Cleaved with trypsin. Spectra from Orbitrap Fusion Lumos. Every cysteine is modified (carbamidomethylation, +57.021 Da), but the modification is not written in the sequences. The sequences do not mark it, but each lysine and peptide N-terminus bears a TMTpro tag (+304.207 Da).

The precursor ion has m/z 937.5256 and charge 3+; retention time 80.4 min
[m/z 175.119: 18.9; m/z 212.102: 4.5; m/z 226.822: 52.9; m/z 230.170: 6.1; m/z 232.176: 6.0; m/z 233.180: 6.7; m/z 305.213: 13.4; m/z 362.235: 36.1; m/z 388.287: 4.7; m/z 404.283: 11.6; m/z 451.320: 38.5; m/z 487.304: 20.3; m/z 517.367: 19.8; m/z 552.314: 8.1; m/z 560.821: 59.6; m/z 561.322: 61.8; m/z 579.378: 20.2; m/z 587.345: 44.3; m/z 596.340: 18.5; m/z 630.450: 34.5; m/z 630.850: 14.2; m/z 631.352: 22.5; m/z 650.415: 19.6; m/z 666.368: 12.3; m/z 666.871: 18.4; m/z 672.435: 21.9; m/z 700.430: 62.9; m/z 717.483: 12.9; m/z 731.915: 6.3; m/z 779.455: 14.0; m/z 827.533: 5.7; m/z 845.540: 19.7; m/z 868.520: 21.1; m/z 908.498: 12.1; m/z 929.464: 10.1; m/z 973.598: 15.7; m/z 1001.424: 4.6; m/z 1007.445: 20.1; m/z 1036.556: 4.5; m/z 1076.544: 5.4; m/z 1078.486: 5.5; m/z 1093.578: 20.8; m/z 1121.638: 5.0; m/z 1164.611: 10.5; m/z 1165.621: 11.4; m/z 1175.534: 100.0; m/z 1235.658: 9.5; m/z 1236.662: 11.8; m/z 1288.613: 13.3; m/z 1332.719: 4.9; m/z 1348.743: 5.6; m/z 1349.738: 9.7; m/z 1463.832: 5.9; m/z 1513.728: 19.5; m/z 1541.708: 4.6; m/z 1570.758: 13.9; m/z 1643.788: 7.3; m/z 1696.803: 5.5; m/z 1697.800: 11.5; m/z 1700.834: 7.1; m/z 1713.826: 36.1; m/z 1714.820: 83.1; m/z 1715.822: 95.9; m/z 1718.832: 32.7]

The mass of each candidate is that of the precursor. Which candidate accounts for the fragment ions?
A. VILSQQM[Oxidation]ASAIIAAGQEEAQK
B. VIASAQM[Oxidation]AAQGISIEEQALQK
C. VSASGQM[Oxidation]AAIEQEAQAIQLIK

Choice A, VILSQQM[Oxidation]ASAIIAAGQEEAQK. Ion types: b and y; matched: 17 for A, 7 for B and 3 for C.

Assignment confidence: 0.99
Interpreted peaks:
ion	m/z
y1	451.320
y2	579.378
y3	650.415
y4	779.455
y5	908.498
y6	1036.556
y7	1093.578
y8	1164.611
y9	1235.658
y10	1348.743
b1	404.283
b2	517.367
b3	630.450
b4	717.483
b5	845.540
b6	973.598
b10	1349.738
y7-17	1076.544
b5-18	827.533
b10-17	1332.719
intact tag	305.213
y8 iso1	1165.621
y9 iso1	1236.662
Further peaks fit a co-eluting peptide: GPQLPAPNMLMMDR [z=2] - y1 175.119, b3 587.345, b4 700.430, b6 868.520, y8 1007.445, y9 1078.486, y10 1175.534, y11 1288.613, y13 1513.728